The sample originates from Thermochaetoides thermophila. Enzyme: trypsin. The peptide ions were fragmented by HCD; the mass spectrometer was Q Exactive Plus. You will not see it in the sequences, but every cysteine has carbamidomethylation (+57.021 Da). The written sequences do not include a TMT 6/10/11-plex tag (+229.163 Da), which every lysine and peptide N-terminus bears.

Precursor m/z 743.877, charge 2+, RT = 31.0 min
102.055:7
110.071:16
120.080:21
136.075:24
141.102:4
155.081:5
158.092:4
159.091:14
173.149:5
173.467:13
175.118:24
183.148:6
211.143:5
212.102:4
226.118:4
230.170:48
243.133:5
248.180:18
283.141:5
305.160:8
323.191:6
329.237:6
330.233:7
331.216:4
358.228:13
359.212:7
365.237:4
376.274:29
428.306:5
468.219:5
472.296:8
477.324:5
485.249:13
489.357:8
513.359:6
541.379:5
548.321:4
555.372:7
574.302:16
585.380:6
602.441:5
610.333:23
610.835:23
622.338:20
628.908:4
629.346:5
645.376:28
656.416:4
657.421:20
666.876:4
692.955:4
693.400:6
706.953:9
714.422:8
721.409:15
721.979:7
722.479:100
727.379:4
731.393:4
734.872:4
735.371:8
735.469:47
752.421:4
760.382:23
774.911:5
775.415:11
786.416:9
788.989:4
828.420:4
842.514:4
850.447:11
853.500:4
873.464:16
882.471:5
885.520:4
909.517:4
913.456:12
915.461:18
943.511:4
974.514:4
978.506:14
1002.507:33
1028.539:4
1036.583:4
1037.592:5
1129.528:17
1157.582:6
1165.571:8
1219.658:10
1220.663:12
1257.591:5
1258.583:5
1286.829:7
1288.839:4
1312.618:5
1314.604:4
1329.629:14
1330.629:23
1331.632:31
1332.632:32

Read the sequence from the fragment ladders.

The precursor ion at m/z 743.877 carries charge 2+, so its neutral mass is 1485.739 Da.

Start at 19.018 (water plus a proton) and follow the y series from the C-terminus:
y1 175.118: +156.100 = R
y3 485.249: +310.131 = tentatively F + Y, order unknown
y5 727.379: +242.130 = tentatively E + L/I, order unknown
y6 913.456: +186.077 = W
y8 1129.528: +216.072 = tentatively D + T, or E + S, order unknown
Mass difference, last y ion to MH+: 357.22 = Q with the terminal +229.16

b ions read from the N-terminal end; the starting point is a proton (1.007):
b1 358.228: +357.221 = Q with the terminal +229.16
b3 574.302: +216.074 = tentatively D + T, or E + S, order unknown
b4 760.382: +186.080 = W
b5 873.464: +113.082 = L/I
b6 1002.507: +129.043 = E
b7 1165.571: +163.064 = Y
Taking water and the last b ion from MH+ leaves 303.17 = tentatively F + R, order unknown

b 1165.571 plus y 175.118 differs from the neutral mass plus two protons by 147.06 = F

Combined: Q{216.074}WLEYFR. These steps give only the mass of each gap. Mass does not tell L from I, so L stands for either.

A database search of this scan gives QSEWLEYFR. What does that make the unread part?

216.074: SE, 216.075 by calculation
The peptide's calculated mass is 1485.746 Da.

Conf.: 99%
Peak annotations:
* 175.118 = y1+
* 485.249 = y3+
* 727.379 = y5+
* 913.456 = y6+
* 1129.528 = y8+
* 358.228 = b1+
* 574.302 = b3+
* 760.382 = b4+
* 873.464 = b5+
* 1002.507 = b6+
* 1165.571 = b7+
* 158.092 = y1-NH3+
* 305.160 = y2-NH3+
* 468.219 = y3-NH3+
* 330.233 = a1+
* 974.514 = a6+
* 734.872 = p-H2O++
* 735.371 = p-NH3++
* 102.055 = imm E
* 120.080 = imm F
* 136.075 = imm Y
* 159.091 = imm W
* 230.170 = whole tag